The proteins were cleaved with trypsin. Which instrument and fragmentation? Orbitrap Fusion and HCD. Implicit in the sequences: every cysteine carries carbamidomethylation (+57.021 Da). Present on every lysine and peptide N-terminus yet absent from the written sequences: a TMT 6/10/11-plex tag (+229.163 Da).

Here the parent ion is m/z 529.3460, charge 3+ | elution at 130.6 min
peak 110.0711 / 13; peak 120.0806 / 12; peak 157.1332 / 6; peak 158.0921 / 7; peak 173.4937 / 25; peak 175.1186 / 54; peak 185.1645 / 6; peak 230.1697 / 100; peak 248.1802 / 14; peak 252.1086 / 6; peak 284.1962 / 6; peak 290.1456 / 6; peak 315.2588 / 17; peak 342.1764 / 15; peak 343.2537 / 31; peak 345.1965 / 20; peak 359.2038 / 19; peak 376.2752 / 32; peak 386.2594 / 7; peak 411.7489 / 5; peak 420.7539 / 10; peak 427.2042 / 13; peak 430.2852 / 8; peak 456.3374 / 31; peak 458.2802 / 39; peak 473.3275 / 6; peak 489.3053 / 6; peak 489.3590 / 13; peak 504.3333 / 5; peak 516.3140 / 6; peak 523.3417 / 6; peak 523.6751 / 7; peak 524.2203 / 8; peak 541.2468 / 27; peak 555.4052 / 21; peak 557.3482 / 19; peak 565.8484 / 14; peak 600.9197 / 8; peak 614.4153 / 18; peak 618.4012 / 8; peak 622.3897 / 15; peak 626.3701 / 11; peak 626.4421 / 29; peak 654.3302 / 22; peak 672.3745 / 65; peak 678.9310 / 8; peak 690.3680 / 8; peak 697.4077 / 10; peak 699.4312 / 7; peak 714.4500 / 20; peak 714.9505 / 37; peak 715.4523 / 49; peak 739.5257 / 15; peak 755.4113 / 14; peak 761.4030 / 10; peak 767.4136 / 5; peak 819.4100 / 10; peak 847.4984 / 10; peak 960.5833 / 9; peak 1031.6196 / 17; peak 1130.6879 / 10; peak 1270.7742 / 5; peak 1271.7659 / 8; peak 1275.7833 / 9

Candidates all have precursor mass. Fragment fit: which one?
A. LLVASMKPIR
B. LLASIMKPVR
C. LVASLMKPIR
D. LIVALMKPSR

Option: D; peptide: LIVALMKPSR.

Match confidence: 99%
Fragment annotation:
158.0921: y1-NH3
175.1186: y1
230.1697: tag ion
284.1962: internal IVA
315.2588: a1
342.1764: y3-NH3
343.2537: b1
359.2038: y3
456.3374: b2
516.3140: y7 2+
523.3417: precursor-H2O 3+
523.6751: precursor-H2O 3+ 13C
555.4052: b3
565.8484: y8 2+
614.4153: b7 2+
622.3897: y9 2+
626.4421: b4
699.4312: y4-NH3
739.5257: b5
847.4984: y5
960.5833: y6
1031.6196: y7
1130.6879: y8
Further peaks fit a co-eluting peptide: DLVDM(+15.99)LLNHDR (3+, m/z 529.28): y2 290.1456, y3 427.2042, b2 458.2802, y4 541.2468, b3 557.3482, y5 654.3302, b4 672.3745, y6 767.4136, b5 819.4100